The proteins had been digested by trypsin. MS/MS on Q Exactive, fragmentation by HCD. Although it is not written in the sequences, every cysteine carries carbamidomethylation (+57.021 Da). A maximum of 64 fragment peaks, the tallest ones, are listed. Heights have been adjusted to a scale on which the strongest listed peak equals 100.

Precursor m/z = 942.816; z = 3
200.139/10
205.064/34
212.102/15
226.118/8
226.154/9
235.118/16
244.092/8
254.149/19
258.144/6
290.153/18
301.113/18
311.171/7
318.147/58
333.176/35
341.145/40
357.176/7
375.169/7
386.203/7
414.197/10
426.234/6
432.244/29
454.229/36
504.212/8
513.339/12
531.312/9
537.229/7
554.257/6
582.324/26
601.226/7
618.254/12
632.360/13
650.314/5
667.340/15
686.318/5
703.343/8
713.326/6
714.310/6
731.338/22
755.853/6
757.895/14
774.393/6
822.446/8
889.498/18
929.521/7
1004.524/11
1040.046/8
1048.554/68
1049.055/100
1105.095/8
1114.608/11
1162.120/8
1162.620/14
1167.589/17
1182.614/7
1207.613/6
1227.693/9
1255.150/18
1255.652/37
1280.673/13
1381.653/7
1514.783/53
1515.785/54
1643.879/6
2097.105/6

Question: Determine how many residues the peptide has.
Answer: Residue count: 26.

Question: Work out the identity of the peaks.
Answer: 333.18 is y(3) +GEK | 432.24 is y(4) +V | 531.31 is y(5) +V | 632.36 is y(6) +T | 889.50 is y(9) +SGI | 1004.52 is y(10) +D | 1167.59 is y(11) +Y | 1280.67 is y(12) +L | 1514.78 is y(14) +PH | 757.90 is y(14)^2 | 1048.55 is y(19)^2 | 1105.10 is y(20)^2 +I | 1162.12 is y(21)^2 +N | 1255.15 is y(23)^2 +GE | 205.06 is b(2) +M(ox)G | 318.15 is b(3) +I | 375.17 is b(4) +G | 504.21 is b(5) +E | 618.25 is b(6) +N | 731.34 is b(7) +I | 258.14 is y(2)-H2O | 1040.05 is y(19)-NH3^2 | 254.15 is b(3)-CH4SO | 311.17 is b(4)-CH4SO | 554.26 is b(6)-CH4SO | 601.23 is b(6)-NH3 | 667.34 is b(7)-CH4SO | 713.33 is b(7)-H2O | 714.31 is b(7)-NH3 | 290.15 is a(3) | 703.34 is a(7) | 212.10 is internal PN | 226.15 is internal KP | 235.12 is internal PH | 244.09 is internal EN | 301.11 is internal GEN | 341.15 is internal PNE | 357.18 is internal ENI | 414.20 is internal IGEN | 454.23 is internal ENIP | 582.32 is internal PNELK | 1049.06 is y(19)^2 13C | 1162.62 is y(21)^2 13C | 1255.65 is y(23)^2 13C | 1515.79 is y(14) 13C

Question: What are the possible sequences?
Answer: M(ox)GIGENIPNELKPHLYDSGITVVGEK
Conf.: almost certain, 99%

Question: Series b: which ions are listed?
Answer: b2, b3, b4, b5, b6 and b7.

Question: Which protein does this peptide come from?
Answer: Glucose-1-phosphate adenylyltransferase (glgC, A3DK82, Acetivibrio thermocellus), residues 359 to 384.